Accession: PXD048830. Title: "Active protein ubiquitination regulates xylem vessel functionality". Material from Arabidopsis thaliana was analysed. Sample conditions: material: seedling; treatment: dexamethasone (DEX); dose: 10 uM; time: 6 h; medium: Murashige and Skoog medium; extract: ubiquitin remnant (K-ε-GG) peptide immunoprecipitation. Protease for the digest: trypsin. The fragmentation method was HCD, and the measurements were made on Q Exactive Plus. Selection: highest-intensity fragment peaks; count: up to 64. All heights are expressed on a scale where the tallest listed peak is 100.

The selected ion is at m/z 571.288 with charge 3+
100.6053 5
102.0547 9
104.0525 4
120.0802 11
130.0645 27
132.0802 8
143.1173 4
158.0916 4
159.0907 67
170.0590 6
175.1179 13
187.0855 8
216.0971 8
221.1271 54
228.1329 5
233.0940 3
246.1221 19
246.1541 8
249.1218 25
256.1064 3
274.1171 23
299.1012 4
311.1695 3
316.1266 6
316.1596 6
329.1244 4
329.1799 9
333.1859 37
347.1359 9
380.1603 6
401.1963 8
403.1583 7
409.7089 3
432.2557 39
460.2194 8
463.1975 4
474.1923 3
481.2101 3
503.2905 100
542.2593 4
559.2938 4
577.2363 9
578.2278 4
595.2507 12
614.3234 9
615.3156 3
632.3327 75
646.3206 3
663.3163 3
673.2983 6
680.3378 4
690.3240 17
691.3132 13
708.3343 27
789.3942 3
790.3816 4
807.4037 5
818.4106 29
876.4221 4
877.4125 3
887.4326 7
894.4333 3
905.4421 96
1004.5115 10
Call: TFMTNLVSWEAVSAR, probability 99%
Mods: none
Backbone bonds with an ion: 13 of 14
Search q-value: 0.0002
Taxon: Arabidopsis thaliana
Precursor neutral mass: 1710.842 Da
Order not fixed by the main ion series: T1-F2
What each peak is:
175.12: y1 +R
246.15: y2 +A
333.19: y3 +S
432.26: y4 +V
503.29: y5 +A
632.33: y6 +E
818.41: y7 +W
409.71: y7++
905.44: y8 +S
1004.51: y9 +V
249.12: b2 +TF
380.16: b3 +M
481.21: b4 +T
595.25: b5 +N
708.33: b6 +L
807.40: b7 +V
894.43: b8 +S
158.09: y1-NH3
316.16: y3-NH3
614.32: y6-H2O
401.20: y7-NH3++
887.43: y8-H2O
463.20: b4-H2O
577.24: b5-H2O
578.23: b5-NH3
690.32: b6-H2O
691.31: b6-NH3
789.39: b7-H2O
790.38: b7-NH3
876.42: b8-H2O
877.41: b8-NH3
221.13: a2
680.34: a6
216.10: internal TN
228.13: internal NL
233.09: internal MT
246.12: internal SW-CO
256.11: internal SW-H2O
274.12: internal SW
311.17: internal TNL-H2O
316.13: internal WE
329.12: internal MTN-H2O
329.18: internal TNL
347.14: internal MTN
403.16: internal SWE
460.22: internal MTNL
474.19: internal SWEA
102.05: imm. E
104.05: imm. M
120.08: imm. F
159.09: imm. W